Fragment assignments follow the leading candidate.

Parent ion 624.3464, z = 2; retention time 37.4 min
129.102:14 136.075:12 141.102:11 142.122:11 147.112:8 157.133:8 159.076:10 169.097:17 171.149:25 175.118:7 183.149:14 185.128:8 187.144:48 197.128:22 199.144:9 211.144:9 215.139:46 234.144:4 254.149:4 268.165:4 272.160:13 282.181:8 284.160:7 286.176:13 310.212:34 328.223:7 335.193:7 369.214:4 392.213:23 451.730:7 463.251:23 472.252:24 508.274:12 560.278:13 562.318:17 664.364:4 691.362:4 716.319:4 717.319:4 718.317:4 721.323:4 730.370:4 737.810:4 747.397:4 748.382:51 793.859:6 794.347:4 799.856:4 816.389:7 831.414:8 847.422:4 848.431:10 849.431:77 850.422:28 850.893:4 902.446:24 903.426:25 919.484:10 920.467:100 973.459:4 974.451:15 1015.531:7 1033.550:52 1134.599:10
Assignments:
- 147.112: y1 +K
- 234.144: y2 +S
- 335.193: y3 +T
- 392.213: y4 +G
- 463.251: y5 +A
- 562.318: y6 +V
- 691.362: y7 +Q[+0.9840]
- 748.382: y8 +G
- 849.431: y9 +T
- 920.467: y10 +A
- 1033.550: y11 +I
- 1134.599: y12 +T
- 215.139: b2 +IT
- 328.223: b3 +I
- 129.102: y1-H2O
- 730.370: y8-H2O
- 831.414: y9-H2O
- 451.730: y10-H2O 2+
- 1015.531: y11-H2O
- 508.274: y11-H2O 2+
- 197.128: b2-H2O
- 310.212: b3-H2O
- 187.144: a2
- 157.133: IA-CO internal
- 159.076: TG internal
- 185.128: IA internal
- 268.165: TIA-H2O internal
- 286.176: TIA internal
Leading candidate: ITIATGQ[+0.9840]VAGTSK
Conf.: 99%
Competing matches: none close
Modifications: deamidation on Q7
Chemical formula: C53H94N14O20
Calculated mass: 1246.6769 Da
Share of listed intensity explained: 63%
From protein: Echinoderm microtubule-associated protein-like 1 (Eml1, Q05BC3)
Measured neutral mass: 1246.678 Da

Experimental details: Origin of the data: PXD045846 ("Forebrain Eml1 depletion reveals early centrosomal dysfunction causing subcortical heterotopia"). Sample species: Mus musculus. Recorded for this sample: strain: Neuro2A; material: cells; genotype: BioID-EML1 wild type; treatment: biotin; dose: 0.05 mM; extract: streptavidin pull-down of biotinylated proteins. Protease for the digest: trypsin. Fragmentation: HCD; instrument: Q Exactive.